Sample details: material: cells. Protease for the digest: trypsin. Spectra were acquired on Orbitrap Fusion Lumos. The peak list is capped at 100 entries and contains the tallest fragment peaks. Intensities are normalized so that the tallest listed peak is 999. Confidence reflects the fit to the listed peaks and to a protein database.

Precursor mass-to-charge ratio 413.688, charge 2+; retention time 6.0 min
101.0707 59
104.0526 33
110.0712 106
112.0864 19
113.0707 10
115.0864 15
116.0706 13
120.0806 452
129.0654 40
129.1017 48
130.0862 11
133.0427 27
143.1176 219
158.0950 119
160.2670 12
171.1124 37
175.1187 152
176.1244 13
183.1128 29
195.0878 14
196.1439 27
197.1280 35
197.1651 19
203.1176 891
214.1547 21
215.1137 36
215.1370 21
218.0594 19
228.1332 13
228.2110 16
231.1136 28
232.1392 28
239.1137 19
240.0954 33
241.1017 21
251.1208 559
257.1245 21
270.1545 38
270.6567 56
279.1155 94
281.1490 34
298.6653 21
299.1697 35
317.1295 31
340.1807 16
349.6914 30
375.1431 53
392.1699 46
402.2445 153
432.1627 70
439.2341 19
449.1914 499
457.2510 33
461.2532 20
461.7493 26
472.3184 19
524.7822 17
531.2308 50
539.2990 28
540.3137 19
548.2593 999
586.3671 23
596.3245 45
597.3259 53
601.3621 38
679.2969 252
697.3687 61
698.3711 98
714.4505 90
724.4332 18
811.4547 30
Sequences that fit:
1. FMVGC(cam)GR	high, 99%
Mods: carbamidomethylation on C5
Calculated monoisotopic mass: 825.3626 Da
Intensity explained: 55%
Peak labels: 104.05 [immonium M], 112.09 [immonium R-17], 120.08 [immonium F], 133.04 [immonium C(cam)], 175.12 [y1], 176.12 [y1 iso1], 215.11 [y2-17], 218.06 [int(GC(cam))], 231.11 [int(MV)], 232.14 [y2], 251.12 [a2], 279.12 [b2], 317.13 [int(VGC(cam))], 375.14 [y3-17], 392.17 [y3], 432.16 [y4-17], 449.19 [y4], 531.23 [y5-17], 548.26 [y5], 679.30 [y6]